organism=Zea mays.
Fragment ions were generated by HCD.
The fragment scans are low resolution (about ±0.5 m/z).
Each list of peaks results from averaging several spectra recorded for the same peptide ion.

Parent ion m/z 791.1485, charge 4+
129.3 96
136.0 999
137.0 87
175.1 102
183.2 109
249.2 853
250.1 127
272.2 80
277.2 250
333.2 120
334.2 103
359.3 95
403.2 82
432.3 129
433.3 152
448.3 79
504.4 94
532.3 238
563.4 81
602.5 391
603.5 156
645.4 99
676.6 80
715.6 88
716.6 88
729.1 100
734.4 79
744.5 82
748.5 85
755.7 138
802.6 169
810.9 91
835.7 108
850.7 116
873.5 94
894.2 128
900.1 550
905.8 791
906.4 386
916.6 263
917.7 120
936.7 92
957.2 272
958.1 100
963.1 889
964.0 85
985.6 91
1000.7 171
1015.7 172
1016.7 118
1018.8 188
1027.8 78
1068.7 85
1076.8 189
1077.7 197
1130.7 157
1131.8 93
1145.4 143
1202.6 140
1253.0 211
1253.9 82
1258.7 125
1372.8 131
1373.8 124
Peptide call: YLGNPITNHVQSAEQHNQDVNSLGLVSAR
Confidence: confident
Modifications: none
Elemental formula: C134H213N43O46
Monoisotopic mass: 3160.5650 Da
Cleavages seen: 19 of 28
Identified fragments: 136.0 (imm(Y)), 175.1 (y1), 249.2 (a2), 277.2 (b2), 333.2 (y3), 432.3 (y4), 448.3 (b4), 602.5 (y6), 603.5 (y6 13C), 715.6 (y7), 755.7 (y14²⁺), 802.6 (y8), 835.7 (y23³⁺), 873.5 (b8), 905.8 (y25³⁺), 916.6 (y9), 917.7 (y9 13C), 963.1 (y18²⁺), 1015.7 (y10), 1076.8 (y20²⁺), 1130.7 (y11), 1131.8 (y11 13C), 1145.4 (y21²⁺), 1202.6 (y22²⁺), 1253.0 (y23²⁺), 1258.7 (y12), 1372.8 (y13), 1373.8 (y13 13C)